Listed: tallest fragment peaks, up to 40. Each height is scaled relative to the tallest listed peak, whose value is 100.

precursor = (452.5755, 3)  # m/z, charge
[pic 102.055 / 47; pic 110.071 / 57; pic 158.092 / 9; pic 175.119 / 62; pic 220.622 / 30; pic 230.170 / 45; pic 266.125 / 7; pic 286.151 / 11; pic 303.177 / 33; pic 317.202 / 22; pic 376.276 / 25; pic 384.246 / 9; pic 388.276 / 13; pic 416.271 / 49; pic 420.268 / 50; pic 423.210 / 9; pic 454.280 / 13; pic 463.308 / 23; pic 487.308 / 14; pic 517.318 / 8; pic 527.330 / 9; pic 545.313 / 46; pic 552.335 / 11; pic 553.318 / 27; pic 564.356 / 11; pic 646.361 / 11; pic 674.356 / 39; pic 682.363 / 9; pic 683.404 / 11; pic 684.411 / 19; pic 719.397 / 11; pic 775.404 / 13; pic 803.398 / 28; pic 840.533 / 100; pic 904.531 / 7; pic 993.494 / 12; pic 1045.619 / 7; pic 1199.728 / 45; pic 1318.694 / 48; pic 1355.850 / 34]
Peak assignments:
| m/z | ion |
|---|---|
| 175.119 | y1 +R |
| 303.177 | y2 +Q |
| 220.622 | y3(2+) +H |
| 553.318 | y4 +L |
| 682.363 | y5 +E |
| 317.202 | b1 +[TMT6plex]-S |
| 416.271 | b2 +V |
| 545.313 | b3 +E |
| 674.356 | b4 +E |
| 803.398 | b5 +E |
| 158.092 | y1-17 |
| 286.151 | y2-17 |
| 423.210 | y3-17 |
| 388.276 | a2 |
| 517.318 | a3 |
| 646.361 | a4 |
| 775.404 | a5 |
| 266.125 | HQ internal |
| 102.055 | imm E |
| 110.071 | imm H |
| 230.170 | tag ion |
ID: [TMT6plex]-SVEEELHQR (confidence 99%)
Calculated monoisotopic mass: 1354.7044 Da
Error: +0.2 ppm
Matched intensity: 56%
From protein: Mitogen-activated protein kinase kinase kinase kinase 3 (MAP4K3, Q8IVH8)
Position in protein: 398-406
Organism: Homo sapiens
Residues the ladder does not order: none

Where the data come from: The sample is from Homo sapiens. Sample details: material: esophageal biopsy; multiplexed: Barrett's esophagus, paired adjacent normal and non-Barrett's control biopsies. Cleavage enzyme: trypsin. MS used: Q Exactive HF-X. The peak lists were processed by MaxQuant, which moves fragments of known charge to their 1+ m/z.